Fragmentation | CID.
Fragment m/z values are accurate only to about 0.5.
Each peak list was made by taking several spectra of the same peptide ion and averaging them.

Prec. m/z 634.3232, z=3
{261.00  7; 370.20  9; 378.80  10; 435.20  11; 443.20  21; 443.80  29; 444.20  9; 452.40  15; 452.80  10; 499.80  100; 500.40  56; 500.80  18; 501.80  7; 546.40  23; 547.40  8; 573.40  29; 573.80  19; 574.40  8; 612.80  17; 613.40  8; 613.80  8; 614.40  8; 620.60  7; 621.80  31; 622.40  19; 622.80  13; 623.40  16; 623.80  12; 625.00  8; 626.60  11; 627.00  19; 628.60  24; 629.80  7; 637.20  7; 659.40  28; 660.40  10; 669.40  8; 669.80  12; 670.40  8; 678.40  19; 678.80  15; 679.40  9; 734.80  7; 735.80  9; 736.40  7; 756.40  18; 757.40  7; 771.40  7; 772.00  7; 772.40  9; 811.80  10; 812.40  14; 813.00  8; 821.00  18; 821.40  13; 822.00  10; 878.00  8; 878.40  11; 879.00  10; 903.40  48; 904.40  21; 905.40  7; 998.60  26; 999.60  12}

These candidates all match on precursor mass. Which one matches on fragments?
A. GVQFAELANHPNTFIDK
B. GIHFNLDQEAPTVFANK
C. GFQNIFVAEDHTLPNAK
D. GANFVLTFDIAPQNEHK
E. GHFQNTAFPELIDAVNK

Selected: E, GHFQNTAFPELIDAVNK. Number of matched b and y ions: 3 for A, 4 for B, 3 for C, 2 for D and 18 for E.

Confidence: 99%
Matched peaks: b7^2 at 378.80; b8^2 at 452.40; y9^2 at 499.80; y5 at 546.40; y5+i at 547.40; y10^2 at 573.40; b11^2 at 621.80; prec-H2O^3 at 628.60; y6 at 659.40; y6+i at 660.40; b12-H2O^2 at 669.40; b12^2 at 678.40; b13^2 at 735.80; b7 at 756.40; b7+i at 757.40; y7 at 772.40; b15^2 at 821.00; b16^2 at 878.00; b8 at 903.40; b8+i at 904.40; y9 at 998.60; y9+i at 999.60